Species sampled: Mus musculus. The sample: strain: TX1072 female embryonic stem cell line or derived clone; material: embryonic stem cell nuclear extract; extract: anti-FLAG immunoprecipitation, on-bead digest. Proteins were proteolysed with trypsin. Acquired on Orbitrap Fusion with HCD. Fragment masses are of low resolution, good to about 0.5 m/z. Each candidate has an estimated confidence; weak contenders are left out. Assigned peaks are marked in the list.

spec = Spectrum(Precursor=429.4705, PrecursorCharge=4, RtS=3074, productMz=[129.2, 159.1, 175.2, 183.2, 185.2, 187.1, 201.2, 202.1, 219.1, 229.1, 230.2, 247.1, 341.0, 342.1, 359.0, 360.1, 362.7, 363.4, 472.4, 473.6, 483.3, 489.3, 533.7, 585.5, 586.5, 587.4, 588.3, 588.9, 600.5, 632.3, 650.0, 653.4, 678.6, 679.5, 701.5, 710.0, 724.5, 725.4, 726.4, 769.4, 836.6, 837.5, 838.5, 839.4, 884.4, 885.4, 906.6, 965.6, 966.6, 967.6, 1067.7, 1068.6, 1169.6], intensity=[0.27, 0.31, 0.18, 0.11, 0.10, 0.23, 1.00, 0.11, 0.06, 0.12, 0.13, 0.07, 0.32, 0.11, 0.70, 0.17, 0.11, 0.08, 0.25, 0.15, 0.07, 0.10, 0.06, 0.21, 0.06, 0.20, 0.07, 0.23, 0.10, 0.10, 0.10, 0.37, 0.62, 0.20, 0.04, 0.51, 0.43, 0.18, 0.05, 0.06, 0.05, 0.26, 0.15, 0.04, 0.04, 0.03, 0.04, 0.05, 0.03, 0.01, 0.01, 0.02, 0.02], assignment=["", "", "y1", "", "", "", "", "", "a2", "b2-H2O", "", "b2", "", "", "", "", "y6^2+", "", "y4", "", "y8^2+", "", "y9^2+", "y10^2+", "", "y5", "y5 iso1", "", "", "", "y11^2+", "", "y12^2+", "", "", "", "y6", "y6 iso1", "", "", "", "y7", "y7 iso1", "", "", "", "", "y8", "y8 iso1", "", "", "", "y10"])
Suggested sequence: MDLGECTKIHDLALR
P(correct): 99%
PTMs: none; Molecular formula: C72H123N21O23S2; Theoretical neutral mass: 1713.8542 Da; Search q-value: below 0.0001